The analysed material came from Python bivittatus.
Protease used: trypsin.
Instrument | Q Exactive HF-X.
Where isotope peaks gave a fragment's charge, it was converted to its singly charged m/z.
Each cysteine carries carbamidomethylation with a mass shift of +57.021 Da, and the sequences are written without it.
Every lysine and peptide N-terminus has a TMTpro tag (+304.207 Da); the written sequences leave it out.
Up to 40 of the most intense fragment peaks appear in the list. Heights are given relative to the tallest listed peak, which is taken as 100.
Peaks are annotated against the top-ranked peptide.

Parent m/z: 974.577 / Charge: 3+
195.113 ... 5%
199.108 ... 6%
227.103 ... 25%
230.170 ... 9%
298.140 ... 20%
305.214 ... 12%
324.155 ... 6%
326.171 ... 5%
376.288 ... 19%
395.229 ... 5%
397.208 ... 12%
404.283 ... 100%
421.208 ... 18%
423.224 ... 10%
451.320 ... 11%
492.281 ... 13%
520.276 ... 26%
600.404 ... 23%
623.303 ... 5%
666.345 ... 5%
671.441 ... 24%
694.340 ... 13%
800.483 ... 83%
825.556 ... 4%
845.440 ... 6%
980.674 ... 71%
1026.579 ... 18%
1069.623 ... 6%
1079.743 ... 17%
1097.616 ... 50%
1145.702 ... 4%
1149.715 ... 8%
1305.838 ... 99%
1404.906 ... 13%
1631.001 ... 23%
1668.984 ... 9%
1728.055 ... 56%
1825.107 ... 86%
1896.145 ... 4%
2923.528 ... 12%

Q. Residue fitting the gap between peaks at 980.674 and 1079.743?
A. A gap of 99.069 fits valine (V), residue mass 99.068.

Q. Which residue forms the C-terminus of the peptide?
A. K, lysine.

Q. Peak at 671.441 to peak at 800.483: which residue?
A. The step is 129.042; glutamate (E) has residue mass 129.043 and matches it.

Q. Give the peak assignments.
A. internal PP 195.113; internal EP-CO 199.108; internal EP 227.103; internal AEP 298.140; cleaved tag 305.214; internal PPE 324.155; internal PEV 326.171; a1 376.288; internal PVAE 397.208; b1 404.283; internal PPPE 421.208; internal PPEV 423.224; y1 451.320; internal PPPEV 520.276; b3 600.404; internal PVAEPE 623.303; b4 671.441; b5 800.483; y3 980.674; b7 1026.579; a8 1069.623; y4 1079.743; b8 1097.616; y6 1305.838; y7 1404.906; y9 1631.001; y10 1728.055; y11 1825.107; y12 1896.145

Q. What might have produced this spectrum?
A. VPVAEPEAPPPEVPEVPKK
Confidence in the match: 99%
Alternative assignments: n/a

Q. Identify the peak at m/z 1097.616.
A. m/z: 1097.616 | Ion: b8 | Description: the first 8 residues (VPVAEPEA), charge 1+